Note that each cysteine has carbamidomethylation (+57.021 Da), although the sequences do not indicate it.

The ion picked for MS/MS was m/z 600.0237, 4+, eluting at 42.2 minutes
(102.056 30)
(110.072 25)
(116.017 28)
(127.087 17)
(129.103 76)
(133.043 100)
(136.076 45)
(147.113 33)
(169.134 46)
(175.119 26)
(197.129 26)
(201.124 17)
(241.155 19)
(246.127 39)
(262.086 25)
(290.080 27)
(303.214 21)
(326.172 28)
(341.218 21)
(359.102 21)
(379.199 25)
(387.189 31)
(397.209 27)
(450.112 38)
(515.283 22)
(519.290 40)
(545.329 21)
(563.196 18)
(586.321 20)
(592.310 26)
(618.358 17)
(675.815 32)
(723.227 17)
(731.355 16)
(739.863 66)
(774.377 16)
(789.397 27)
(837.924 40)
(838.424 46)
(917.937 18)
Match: CECICPVGFRGPGCEVTDRK (confidence 99%)
Mods: only the fixed ones; Elemental formula: C97H157N31O32S4; Calculated mass: 2396.0494 Da; Bonds covered: 10 of 19; Organism: Equus caballus; Order taken from the database: C1-E2, G8-E15, T17-D18
Labelled peaks: a1 133.04; y1-18 129.10; y13^2 739.86; y15^2 isotope 838.42; int. PV-28 169.13; y4 519.29; y15^2 837.92; b3 450.11; y1 147.11; immonium E 102.06; b2 290.08; y14^2 789.40; int. PV 197.13; a2 262.09; y2 303.21; y16^2 917.94; b4 563.20; y5 618.36; int. VT 201.12; b5 723.23; y13-17^2 731.36

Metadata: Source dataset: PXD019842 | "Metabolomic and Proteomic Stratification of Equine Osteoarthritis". The sample is from Equus caballus. Conditions of this sample: material: synovial fluid; extract: ProteoMiner depleted. The protease here was trypsin. Acquisition instrument: Q Exactive.